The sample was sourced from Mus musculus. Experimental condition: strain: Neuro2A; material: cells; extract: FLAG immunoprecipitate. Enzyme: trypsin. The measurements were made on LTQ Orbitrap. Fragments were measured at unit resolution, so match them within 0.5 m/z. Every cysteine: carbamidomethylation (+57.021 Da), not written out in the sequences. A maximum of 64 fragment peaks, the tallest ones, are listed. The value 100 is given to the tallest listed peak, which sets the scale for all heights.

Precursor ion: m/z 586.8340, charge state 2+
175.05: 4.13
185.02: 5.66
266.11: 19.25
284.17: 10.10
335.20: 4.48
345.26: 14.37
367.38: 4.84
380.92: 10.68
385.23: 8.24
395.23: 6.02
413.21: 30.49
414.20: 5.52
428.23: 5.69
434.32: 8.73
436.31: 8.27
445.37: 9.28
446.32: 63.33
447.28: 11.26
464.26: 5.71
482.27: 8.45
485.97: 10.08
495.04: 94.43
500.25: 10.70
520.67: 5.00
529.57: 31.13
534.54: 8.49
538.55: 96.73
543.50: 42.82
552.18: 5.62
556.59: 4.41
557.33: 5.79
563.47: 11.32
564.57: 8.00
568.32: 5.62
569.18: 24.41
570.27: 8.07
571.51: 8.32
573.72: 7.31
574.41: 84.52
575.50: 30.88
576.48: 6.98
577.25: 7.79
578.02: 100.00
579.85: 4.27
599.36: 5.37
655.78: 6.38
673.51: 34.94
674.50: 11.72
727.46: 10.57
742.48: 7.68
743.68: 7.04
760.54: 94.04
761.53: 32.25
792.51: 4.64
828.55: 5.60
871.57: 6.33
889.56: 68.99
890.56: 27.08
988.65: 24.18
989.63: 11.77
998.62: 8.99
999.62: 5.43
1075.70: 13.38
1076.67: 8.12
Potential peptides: {"PSVESVKTGIR": 0.99}
Mods: none
Elemental formula: C50H89N15O17
Monoisotopic mass: 1171.6561 Da
Explained intensity: 82%
Cleavages seen: 9 of 10
Observed mass: 1171.653 Da
Termini: one end was not made by the enzyme
Order taken from the database: G9-I10
Peak identities:
175.05: 4.13 (y1)
185.02: 5.66 (b2)
266.11: 19.25 (b3-H2O)
284.17: 10.10 (b3)
335.20: 4.48 (unassigned)
345.26: 14.37 (y3)
367.38: 4.84 (unassigned)
380.92: 10.68 (y7++)
385.23: 8.24 (a4)
395.23: 6.02 (b4-H2O)
413.21: 30.49 (b4)
414.20: 5.52 (b4 M+1)
428.23: 5.69 (y4-H2O)
434.32: 8.73 (unassigned)
436.31: 8.27 (y8-H2O++)
445.37: 9.28 (y8++)
446.32: 63.33 (y4)
447.28: 11.26 (y4 M+1)
464.26: 5.71 (unassigned)
482.27: 8.45 (b5-H2O)
485.97: 10.08 (y9-H2O++)
495.04: 94.43 (y9++)
500.25: 10.70 (b5)
520.67: 5.00 (unassigned)
529.57: 31.13 (unassigned)
534.54: 8.49 (unassigned)
538.55: 96.73 (y10++)
543.50: 42.82 (unassigned)
552.18: 5.62 (unassigned)
556.59: 4.41 (unassigned)
557.33: 5.79 (y5-NH3)
563.47: 11.32 (unassigned)
564.57: 8.00 (unassigned)
568.32: 5.62 (unassigned)
569.18: 24.41 (unassigned)
570.27: 8.07 (unassigned)
571.51: 8.32 (unassigned)
573.72: 7.31 (unassigned)
574.41: 84.52 (y5)
575.50: 30.88 (y5 M+1)
576.48: 6.98 (unassigned)
577.25: 7.79 (unassigned)
578.02: 100.00 (precursor-H2O++)
579.85: 4.27 (unassigned)
599.36: 5.37 (b6)
655.78: 6.38 (unassigned)
673.51: 34.94 (y6)
674.50: 11.72 (y6 M+1)
727.46: 10.57 (b7)
742.48: 7.68 (y7-H2O)
743.68: 7.04 (unassigned)
760.54: 94.04 (y7)
761.53: 32.25 (y7 M+1)
792.51: 4.64 (unassigned)
828.55: 5.60 (b8)
871.57: 6.33 (y8-H2O)
889.56: 68.99 (y8)
890.56: 27.08 (y8 M+1)
988.65: 24.18 (y9)
989.63: 11.77 (y9 M+1)
998.62: 8.99 (b10)
999.62: 5.43 (b10 M+1)
1075.70: 13.38 (y10)
1076.67: 8.12 (y10 M+1)